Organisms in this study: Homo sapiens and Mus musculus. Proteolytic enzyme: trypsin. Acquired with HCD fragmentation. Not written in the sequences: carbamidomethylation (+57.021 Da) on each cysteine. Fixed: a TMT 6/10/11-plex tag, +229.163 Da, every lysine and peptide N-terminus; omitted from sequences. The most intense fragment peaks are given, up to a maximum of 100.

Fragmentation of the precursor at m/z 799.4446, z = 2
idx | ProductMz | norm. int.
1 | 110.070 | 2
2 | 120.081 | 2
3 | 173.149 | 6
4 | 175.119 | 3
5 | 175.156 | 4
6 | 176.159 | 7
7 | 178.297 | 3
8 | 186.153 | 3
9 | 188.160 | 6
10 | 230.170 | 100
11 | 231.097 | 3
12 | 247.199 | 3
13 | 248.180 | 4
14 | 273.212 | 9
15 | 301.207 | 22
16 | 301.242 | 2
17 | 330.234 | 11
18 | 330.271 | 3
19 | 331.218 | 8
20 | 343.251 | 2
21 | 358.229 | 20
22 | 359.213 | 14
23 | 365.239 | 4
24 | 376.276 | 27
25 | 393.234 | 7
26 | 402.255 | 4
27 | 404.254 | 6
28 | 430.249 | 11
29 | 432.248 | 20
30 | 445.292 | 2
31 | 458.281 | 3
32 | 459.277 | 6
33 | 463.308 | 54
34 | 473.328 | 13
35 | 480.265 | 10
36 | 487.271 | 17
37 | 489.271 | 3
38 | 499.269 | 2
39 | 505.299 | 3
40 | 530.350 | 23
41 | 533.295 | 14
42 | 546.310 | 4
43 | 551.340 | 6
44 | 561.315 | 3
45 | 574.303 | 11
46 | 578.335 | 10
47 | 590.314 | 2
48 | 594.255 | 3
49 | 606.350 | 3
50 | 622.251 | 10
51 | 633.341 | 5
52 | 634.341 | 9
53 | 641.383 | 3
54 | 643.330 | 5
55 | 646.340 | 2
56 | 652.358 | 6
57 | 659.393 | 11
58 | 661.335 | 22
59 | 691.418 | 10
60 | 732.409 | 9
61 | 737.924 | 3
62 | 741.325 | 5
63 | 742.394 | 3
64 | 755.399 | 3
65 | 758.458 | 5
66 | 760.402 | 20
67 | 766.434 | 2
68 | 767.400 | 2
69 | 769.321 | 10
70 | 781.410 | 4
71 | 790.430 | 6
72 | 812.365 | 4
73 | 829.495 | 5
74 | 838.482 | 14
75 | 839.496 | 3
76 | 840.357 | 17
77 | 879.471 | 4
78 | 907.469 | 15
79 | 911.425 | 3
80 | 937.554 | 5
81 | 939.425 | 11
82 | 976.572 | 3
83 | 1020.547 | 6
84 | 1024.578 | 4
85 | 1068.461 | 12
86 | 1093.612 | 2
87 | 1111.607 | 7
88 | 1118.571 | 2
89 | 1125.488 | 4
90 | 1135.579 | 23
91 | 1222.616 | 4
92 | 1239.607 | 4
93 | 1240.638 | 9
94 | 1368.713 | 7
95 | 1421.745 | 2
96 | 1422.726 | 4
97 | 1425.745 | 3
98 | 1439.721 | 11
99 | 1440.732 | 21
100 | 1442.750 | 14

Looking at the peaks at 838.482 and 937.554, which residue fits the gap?
It works out to 99.072, which fits valine (V) (residue mass 99.068).

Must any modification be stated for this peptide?
None.

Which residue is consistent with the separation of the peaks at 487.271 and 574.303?
Taking the difference yields 87.032, in agreement with serine (S), residue mass 87.032.

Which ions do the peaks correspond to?
y1 +K	376.276
y2 +S	463.308
y3 +D	578.335
y4 +L	691.418
y5 +F	838.482
y6 +V	937.554
y7 +S	1024.578
y8 +S	1111.607
b1 +Q	358.229
b2 +E	487.271
b3 +S	574.303
b4 +S	661.335
b5 +V	760.402
b6 +F	907.469
b7 +L	1020.547
b8 +D	1135.579
b9 +S	1222.616
y2-H2O	445.292
y3-NH3	561.315
y8-H2O	1093.612
b4-H2O	643.330
b5-H2O	742.394
a1	330.234
a2	459.277
a3	546.310
a4	633.341
a5	732.409
a6	879.471
parent-H2O++	790.430
immonium F	120.081
whole tag	230.170

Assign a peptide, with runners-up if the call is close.
QESSVFLDSK
Est. probability: 99%

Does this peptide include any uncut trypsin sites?
The peptide contains none.

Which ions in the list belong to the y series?
y1, y2, y3, y4, y5, y6, y7 and y8.